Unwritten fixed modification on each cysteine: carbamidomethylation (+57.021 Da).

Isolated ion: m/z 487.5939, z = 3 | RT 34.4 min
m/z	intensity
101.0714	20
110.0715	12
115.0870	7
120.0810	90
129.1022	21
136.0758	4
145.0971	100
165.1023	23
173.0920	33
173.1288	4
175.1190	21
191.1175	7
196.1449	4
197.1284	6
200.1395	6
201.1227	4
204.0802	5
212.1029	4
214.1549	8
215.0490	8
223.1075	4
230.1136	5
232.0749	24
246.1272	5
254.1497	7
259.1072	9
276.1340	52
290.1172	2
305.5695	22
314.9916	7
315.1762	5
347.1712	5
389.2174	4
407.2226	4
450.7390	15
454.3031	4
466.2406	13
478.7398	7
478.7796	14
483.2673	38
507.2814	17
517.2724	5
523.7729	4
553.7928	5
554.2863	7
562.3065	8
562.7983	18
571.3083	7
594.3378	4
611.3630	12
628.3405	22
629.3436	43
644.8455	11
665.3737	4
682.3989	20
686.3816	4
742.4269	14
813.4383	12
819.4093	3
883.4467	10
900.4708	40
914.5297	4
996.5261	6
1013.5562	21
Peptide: TAFQISMAKPRPN 99%
Modifications: none | Mass error: -0.5 ppm | Share of listed intensity explained: 63% | Protein match: Cartilage intermediate layer protein 1 (Cilp, Q66K08) | Protein's organism: Mus musculus | Precursor neutral mass: 1459.760 Da | Stretches of unproven order: T1-A2, P10-R11, P12-N13
Ions assigned: 101.0714 is imm Q | 120.0810 is imm F | 145.0971 is a2 | 173.0920 is b2 | 173.1288 is int IS-CO | 200.1395 is int AK | 201.1227 is int IS | 212.1029 is y2-H2O | 230.1136 is y2 | 276.1340 is int FQ | 290.1172 is int SMA | 347.1712 is int AFQ | 389.2174 is int FQI | 407.2226 is y7^2 | 450.7390 is y8^2 | 466.2406 is y4-NH3 | 483.2673 is y4 | 507.2814 is y9^2 | 562.3065 is y10-H2O^2 | 562.7983 is y10-NH3^2 | 571.3083 is y10^2 | 594.3378 is y5-NH3 | 611.3630 is y5 | 644.8455 is y11^2 | 665.3737 is y6-NH3 | 682.3989 is y6 | 813.4383 is y7 | 883.4467 is y8-NH3 | 900.4708 is y8 | 996.5261 is y9-NH3 | 1013.5562 is y9

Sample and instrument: Species of origin: Mus musculus. Sample details: treatment: pulsed SILAC heavy lysine diet. Digest: trypsin. Fragmentation mode: HCD.